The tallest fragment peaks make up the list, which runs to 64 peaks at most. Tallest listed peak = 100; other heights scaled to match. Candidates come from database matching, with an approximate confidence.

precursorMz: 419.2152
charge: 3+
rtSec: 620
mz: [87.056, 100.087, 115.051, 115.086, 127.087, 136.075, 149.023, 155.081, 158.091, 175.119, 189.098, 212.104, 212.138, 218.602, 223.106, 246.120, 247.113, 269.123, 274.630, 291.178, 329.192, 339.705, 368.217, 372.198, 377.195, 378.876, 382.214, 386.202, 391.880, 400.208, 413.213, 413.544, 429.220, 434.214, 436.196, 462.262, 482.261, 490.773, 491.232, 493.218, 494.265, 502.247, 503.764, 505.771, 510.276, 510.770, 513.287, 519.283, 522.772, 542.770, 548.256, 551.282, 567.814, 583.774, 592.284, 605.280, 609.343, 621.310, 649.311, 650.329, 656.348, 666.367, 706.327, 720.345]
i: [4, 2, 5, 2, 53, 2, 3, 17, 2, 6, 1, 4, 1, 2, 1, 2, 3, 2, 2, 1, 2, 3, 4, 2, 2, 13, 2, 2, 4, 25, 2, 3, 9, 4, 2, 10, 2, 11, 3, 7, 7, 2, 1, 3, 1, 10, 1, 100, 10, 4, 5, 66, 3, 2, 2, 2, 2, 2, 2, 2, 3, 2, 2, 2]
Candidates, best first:
- GPGGPR(+14.02)GGLGGGM(+15.99)R | 0.99
Modifications: methylation on R6 and oxidation on M13
Formula: C50H86N20O16S
Error: -1.1 ppm
Matched intensity: 79%
Source protein: Ras GTPase-activating protein-binding protein 1 (G3BP1, Q13283)
Organism: Homo sapiens
Observed mass: 1254.624 Da
Order not fixed by the main ion series: P5-R6, G7-L9, G11-M13
Matched peaks:
int(GG-CO)	87.056
int(GG)	115.051
a2	127.087
b2	155.081
y1-NH3	158.091
y1	175.119
b3	212.104
y4 2+	218.602
y5 2+	247.113
b4	269.123
y4-CH4SO	372.198
b9 2+	382.214
y13 3+	400.208
parent-H2O 3+	413.213
parent-NH3 3+	413.544
y5-CH4SO	429.220
y4	436.196
y10-CH4SO 2+	462.262
y11-CH4SO 2+	490.773
y5	493.218
y10 2+	494.265
y12-CH4SO 2+	519.283
y11 2+	522.772
y12-NH3 2+	542.770
y12 2+	551.282
y8-CH4SO	656.348
y8	720.345

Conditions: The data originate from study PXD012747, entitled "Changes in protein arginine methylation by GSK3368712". Taxon: Homo sapiens. The protease here was trypsin. These are HCD spectra.